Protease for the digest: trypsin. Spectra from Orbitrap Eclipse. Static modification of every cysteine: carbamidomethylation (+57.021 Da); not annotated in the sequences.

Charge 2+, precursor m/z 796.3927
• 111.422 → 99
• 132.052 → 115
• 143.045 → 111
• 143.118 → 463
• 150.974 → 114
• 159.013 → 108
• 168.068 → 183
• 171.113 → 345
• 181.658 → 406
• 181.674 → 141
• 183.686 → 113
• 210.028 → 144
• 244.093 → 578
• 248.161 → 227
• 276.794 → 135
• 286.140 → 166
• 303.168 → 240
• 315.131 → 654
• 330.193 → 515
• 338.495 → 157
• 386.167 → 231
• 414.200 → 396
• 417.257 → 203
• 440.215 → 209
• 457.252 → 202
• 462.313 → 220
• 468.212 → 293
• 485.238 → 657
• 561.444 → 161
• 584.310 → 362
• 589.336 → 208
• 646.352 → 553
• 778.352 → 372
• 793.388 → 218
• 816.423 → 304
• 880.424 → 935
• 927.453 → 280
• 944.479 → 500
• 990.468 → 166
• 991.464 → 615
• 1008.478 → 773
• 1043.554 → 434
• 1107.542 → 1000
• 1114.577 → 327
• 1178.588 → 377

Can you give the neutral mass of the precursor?
The neutral mass is 1590.771 Da, from (m/z − 1.00728) × 2.

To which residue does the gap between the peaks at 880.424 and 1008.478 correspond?
The residue matching the gap of 128.054 is glutamine (Q), residue mass 128.059.

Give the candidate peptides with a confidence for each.
AVDQAVQSM[Oxidation]GGNGLTK
P(correct): 99%
Competing matches: none in contention

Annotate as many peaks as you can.
y11 at 1107.542, y9 at 880.424, y10 at 1008.478, b5 at 485.238, internal-DQA at 315.131, y10-NH3 at 991.464, internal-DQ at 244.093, y7 at 646.352, y10-CH4SO at 944.479, a2 at 143.118, y11-CH4SO at 1043.554, b4 at 414.200, y12 at 1178.588, b6 at 584.310, b2 at 171.113, y9-CH4SO at 816.423, b5-NH3 at 468.212, y2 at 248.161, y8 at 793.388, y6 at 589.336, b3 at 286.140, y10-H2O at 990.468

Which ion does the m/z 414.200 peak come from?
Peak at m/z 414.200, assigned b4: the first 4 residues (AVDQ), charge 1+.

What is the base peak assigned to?
The ion y11 accounts for m/z 1107.542: the last 11 residues (VQSMGGNGLTK), charge 1+.